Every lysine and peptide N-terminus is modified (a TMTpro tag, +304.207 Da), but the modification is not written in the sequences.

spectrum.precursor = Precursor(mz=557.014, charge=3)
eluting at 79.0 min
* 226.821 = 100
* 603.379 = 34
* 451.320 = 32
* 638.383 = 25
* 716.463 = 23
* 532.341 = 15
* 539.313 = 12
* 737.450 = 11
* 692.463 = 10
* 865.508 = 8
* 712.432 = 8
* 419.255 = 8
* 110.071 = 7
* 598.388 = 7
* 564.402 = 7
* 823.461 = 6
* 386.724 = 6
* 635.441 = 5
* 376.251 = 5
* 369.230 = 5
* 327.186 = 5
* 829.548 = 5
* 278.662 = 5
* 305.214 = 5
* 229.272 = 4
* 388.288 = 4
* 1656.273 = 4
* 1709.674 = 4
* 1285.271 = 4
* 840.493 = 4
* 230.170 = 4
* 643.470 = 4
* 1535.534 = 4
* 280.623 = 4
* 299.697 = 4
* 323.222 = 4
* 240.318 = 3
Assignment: NIAIIQNFK
Reliability: 0.99
Molecular formula: C65[13C]14H131N15[15N]4O19 | Calculated monoisotopic mass: 1668.0220 Da | Share of listed intensity explained: 37% | Source protein: YdhG-like domain-containing protein (ydeI, Q6MNN3)
Matched peaks: 451.320 = y(1), 598.388 = y(2), 299.697 = y(2) 2+, 712.432 = y(3), 840.493 = y(4), 419.255 = b(1), 532.341 = b(2), 603.379 = b(3), 716.463 = b(4), 829.548 = b(5), 823.461 = y(4)-NH3, 305.214 = cleaved tag

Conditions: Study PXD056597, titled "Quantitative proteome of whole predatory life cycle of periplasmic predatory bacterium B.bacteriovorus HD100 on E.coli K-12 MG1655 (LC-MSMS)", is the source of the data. Organism(s): Bdellovibrio bacteriovorus HD100. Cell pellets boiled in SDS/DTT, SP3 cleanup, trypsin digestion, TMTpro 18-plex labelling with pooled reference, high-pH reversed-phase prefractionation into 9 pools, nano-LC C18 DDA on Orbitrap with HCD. Conditions of this sample: strain: HD100 and K-12 MG1655; material: cell pellet; genotype: wild type; medium: Ca/HEPES buffer. The peptides come from proteins digested with trypsin. The mass spectrometer was Orbitrap Fusion Lumos.